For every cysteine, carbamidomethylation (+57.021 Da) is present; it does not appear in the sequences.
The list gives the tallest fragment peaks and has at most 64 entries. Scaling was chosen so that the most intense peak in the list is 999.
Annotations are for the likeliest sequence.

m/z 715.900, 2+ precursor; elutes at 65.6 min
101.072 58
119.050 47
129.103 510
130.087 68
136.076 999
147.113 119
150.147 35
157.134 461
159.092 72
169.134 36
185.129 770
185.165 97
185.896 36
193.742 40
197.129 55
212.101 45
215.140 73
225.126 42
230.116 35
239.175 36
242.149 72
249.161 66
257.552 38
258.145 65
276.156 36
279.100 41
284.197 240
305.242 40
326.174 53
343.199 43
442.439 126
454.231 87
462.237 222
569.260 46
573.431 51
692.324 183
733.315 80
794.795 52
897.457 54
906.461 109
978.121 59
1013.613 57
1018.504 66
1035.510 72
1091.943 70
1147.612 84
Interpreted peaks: 147.11 -> y1, 276.16 -> y2, 462.24 -> y3, 692.32 -> y5, 906.46 -> y7, 1147.61 -> y9, 185.13 -> b2, 284.20 -> b3, 129.10 -> y1-H2O, 130.09 -> y1-NH3, 258.15 -> y2-H2O, 157.13 -> a2, 197.13 -> int TI-H2O, 215.14 -> int TI, 230.12 -> int QT, 242.15 -> int LQ, 343.20 -> int LQT, 101.07 -> imm. Q, 159.09 -> imm. W
Shortlist: {"ALVLQTITEWEK": "99%"}
PTMs: none; Molecular formula: C66H107N15O20; Share of listed intensity explained: 57%; Bond coverage: 7 of 11; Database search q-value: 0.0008; Source protein: NfeD-like C-terminal domain-containing protein (HMPREF9195_01782, A0AA87NTF2); Protein positions: 99-110; Observed mass: 1429.785 Da; Stretches of unproven order: A1-L2, L4-Q5, T6-I7, T8-E9

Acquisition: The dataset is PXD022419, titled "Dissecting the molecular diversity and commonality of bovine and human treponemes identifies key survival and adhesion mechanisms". Sample details: material: cell pellet. Proteins were digested with trypsin. MS used: Q Exactive.